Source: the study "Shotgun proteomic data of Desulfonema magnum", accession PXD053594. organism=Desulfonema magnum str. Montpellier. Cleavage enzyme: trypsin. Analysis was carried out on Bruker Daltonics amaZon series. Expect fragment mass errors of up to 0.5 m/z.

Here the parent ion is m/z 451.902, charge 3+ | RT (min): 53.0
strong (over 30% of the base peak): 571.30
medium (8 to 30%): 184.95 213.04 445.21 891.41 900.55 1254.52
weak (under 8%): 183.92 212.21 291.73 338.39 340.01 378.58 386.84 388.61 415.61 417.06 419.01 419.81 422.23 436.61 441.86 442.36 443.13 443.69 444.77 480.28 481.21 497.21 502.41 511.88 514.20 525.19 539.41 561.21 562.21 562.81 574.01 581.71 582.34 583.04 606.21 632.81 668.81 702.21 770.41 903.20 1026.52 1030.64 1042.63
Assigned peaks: 338.39 = y2 +YR, 582.34 = y4 +PF, 291.73 = y4 2+, 1026.52 = y8, 514.20 = y8 2+, 571.30 = y9 2+ +D, 1254.52 = y10 +I, 419.01 = y10 3+, 213.04 = b2 +VI, 386.84 = b7 2+, 184.95 = a2
Assignment: VIDDSNKPFYR
Probability correct: 50%
Other possibilities: VLDDSNKPFYR [50%]
Observed mass: 1352.684 Da